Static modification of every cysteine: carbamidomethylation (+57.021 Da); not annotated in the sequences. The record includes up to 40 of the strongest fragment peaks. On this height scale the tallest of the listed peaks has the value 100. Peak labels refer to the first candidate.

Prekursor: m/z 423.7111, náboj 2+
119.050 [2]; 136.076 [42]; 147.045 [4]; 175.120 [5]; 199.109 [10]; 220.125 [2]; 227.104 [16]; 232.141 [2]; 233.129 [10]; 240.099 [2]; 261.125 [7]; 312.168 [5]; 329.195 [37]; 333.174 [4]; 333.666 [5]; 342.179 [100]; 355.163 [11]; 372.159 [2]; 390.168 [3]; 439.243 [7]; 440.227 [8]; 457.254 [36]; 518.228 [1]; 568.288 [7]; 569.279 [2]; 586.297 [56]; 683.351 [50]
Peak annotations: 175.120 y1 | 232.141 y2 | 329.195 y3 | 457.254 y4 | 586.297 y5 | 683.351 y6 | 342.179 y6²⁺ | 261.125 b2 | 390.168 b3 | 518.228 b4 | 312.168 y3-NH3 | 439.243 y4-H2O | 440.227 y4-NH3 | 568.288 y5-H2O | 333.174 y6-H2O²⁺ | 333.666 y6-NH3²⁺ | 372.159 b3-H2O | 233.129 a2 | 199.109 internal PE-CO | 227.104 internal PE | 355.163 internal PEQ | 136.076 immonium Y
Peptide call: YPEQPGR (high)
Mods: none
Chemical formula: C37H55N11O12
Theoretical neutral mass: 845.4032 Da
Precursor error: +5.3 ppm

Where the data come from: Derived from Homo sapiens. The digestion used trypsin. Fragmented using HCD.